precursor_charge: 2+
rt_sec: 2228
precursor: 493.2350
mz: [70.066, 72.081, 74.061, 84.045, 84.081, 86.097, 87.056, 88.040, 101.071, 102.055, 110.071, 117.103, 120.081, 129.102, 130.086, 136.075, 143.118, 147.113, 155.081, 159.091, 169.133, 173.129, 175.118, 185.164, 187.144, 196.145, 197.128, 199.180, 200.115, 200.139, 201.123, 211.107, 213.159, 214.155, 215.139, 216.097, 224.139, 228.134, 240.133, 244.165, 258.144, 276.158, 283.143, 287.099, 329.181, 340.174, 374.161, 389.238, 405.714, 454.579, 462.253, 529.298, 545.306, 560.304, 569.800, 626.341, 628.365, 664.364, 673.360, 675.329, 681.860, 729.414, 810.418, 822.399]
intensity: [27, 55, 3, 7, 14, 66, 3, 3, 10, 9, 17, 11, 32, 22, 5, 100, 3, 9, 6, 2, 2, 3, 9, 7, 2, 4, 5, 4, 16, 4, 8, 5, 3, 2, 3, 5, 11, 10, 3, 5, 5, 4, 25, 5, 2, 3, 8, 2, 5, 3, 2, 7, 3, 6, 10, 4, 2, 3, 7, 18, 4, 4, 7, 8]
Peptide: YFDGNLEK
Match probability: 99%
Mods: none; Formula: C45H64N10O15; Calculated mass: 984.4553 Da; Matched intensity: 54%; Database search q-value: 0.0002; From protein: E3 ubiquitin-protein ligase ARIH1 (ARIH1, Q9Y4X5); Location: 149-156; Organism: Homo sapiens; Order taken from the database: G4-N5
Assigned peaks: 84.045 immonium E-H2O, 84.081 immonium K-NH3, 86.097 immonium L/I, 87.056 immonium N, 88.040 immonium D, 102.055 immonium E, 120.081 immonium F, 129.102 y1-H2O, 130.086 y1-NH3, 136.075 immonium Y, 147.113 y1, 200.139 int. NL-CO, 228.134 int. NL, 258.144 y2-H2O, 276.158 y2, 283.143 a2, 287.099 int. DGN, 389.238 y3, 560.304 y5, 675.329 y6, 822.399 y7

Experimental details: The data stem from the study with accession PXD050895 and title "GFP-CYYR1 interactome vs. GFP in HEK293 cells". The biological material was derived from Homo sapiens. Experimental condition: strain: HEK293; material: cell lysate; extract: GFP-Trap affinity pull-down. The proteins had been digested by trypsin. Acquisition: HCD on Q Exactive HF-X.